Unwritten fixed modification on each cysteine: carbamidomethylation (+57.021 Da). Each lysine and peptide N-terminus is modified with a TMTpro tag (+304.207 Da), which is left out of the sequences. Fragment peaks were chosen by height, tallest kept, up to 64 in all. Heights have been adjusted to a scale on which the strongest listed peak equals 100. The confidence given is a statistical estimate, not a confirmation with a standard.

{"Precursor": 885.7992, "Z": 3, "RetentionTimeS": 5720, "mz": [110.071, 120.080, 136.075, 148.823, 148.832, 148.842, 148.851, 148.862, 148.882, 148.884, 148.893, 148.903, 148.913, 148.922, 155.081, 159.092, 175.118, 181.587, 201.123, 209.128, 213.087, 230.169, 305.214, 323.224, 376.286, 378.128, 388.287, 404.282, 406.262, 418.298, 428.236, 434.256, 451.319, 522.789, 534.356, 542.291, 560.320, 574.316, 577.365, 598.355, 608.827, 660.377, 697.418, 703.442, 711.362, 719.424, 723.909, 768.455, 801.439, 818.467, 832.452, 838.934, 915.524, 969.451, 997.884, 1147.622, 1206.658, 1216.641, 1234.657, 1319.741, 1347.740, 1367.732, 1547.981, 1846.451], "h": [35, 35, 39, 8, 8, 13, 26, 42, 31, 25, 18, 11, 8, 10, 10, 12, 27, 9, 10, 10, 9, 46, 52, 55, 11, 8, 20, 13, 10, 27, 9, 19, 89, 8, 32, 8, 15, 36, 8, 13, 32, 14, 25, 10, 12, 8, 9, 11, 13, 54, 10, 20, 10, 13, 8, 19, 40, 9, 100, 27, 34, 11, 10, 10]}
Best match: RLEDLSESIVN(+0.98)DFAYM(+15.99)K (probable)
Modified residues: deamidation on N11 and oxidation on M16
Molecular formula: C105[13C]14H189N23[15N]4O38S
Monoisotopic mass: 2654.3759 Da
Mass error: -0.0 ppm
Explained intensity: 53%
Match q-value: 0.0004
Precursor neutral mass: 2654.376 Da
Order not fixed by the main ion series: R1-E3, L5-E7, N11-D12, A14-Y15
Peaks accounted for: 451.319 y1 +K; 598.355 y2 +M(+15.99); 832.452 y4 +AY; 711.362 y9^2; 703.442 b3 +RLE; 818.467 b4 +D; 1147.622 b7 +LSE; 574.316 b7^2; 1234.657 b8 +S; 1347.740 b9 +I; 723.909 b10^2 +V; 838.934 b12^2 +N(+0.98)D; 534.356 y2-CH4SO; 697.418 y3-CH4SO; 768.455 y4-CH4SO; 915.524 y5-CH4SO; 801.439 b4-NH3; 1216.641 b8-H2O; 608.827 b8-H2O^2; 1206.658 a8; 1319.741 a9; 378.128 internal-N(+0.98)DF; 120.080 imm(F); 136.075 imm(Y); 305.214 cleaved tag

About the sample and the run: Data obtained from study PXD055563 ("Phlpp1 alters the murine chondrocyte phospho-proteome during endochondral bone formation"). Sample organism: Mus musculus. Sample conditions: material: chondrocytes; extract: total protein (unenriched); fraction: 10. Enzyme used for proteolysis: trypsin. Recorded on Orbitrap Fusion Lumos.